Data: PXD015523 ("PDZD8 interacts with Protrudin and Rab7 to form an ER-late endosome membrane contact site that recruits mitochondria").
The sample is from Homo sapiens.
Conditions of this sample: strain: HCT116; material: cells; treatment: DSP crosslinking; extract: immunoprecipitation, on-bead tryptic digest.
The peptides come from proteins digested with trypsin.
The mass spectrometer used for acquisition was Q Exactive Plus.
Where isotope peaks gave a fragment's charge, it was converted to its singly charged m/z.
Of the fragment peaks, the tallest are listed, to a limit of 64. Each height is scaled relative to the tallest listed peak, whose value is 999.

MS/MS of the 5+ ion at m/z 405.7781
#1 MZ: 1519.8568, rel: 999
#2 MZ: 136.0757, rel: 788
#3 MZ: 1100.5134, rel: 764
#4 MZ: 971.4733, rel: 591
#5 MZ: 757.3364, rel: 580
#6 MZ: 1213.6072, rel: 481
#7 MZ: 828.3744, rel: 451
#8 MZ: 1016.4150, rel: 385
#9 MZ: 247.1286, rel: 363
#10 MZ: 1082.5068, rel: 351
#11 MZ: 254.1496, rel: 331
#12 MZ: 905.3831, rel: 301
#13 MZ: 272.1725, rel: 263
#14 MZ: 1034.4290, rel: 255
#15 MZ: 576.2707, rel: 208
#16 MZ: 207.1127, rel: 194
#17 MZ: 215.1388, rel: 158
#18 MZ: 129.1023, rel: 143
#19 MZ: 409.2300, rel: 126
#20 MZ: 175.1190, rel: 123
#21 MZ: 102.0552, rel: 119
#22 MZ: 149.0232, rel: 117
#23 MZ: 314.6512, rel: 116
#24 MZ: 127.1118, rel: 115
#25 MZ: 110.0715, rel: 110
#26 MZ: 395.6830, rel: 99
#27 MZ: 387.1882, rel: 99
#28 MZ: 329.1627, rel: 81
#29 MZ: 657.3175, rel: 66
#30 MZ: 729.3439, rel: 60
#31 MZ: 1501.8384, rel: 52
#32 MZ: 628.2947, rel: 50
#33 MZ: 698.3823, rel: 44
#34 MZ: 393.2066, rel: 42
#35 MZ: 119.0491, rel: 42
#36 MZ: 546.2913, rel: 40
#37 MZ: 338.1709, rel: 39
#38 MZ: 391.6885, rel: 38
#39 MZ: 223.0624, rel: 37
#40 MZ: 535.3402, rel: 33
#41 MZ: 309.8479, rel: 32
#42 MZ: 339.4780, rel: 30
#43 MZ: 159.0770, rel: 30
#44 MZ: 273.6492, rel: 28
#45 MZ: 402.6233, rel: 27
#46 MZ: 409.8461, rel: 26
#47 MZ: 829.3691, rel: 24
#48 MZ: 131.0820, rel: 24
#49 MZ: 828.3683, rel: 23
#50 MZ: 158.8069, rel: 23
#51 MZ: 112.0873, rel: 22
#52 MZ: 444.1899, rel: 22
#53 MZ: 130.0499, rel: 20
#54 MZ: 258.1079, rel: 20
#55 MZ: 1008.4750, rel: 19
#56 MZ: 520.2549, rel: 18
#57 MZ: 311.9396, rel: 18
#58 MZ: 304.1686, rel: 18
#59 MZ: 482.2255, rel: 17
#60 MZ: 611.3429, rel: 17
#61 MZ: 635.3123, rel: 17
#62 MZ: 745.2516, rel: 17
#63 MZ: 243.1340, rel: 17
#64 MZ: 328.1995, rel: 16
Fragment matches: y1 +R 175.1190; y2 +P 272.1725; y3 +H 409.2300; y4 +H 546.2913; y4²⁺ 273.6492; y5²⁺ +E 338.1709; y6²⁺ +D 395.6830; y7 +D 905.3831; y8 +E 1034.4290; b5 628.2947; b5²⁺ 314.6512; b6 +E 757.3364; b7 +A 828.3744; y5-H2O 657.3175; y5-H2O²⁺ 329.1627; y7-H2O²⁺ 444.1899; y8-H2O 1016.4150; a6 729.3439; internal GEA 258.1079; immonium E 102.0552; immonium H 110.0715; immonium R-NH3 112.0873; immonium Y 136.0757
Best match: RHYNGEAYEDDEHHPR
Match confidence: confident
PTMs: none
Precursor error: +1.0 ppm
Intensity explained: 42%
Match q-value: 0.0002
Protein: DnaJ homolog subfamily A member 1 (DNAJA1, P31689)
Location: 374-389
Protein's organism: Homo sapiens
Observed mass: 2023.854 Da
Order not fixed by the main ion series: R1-G5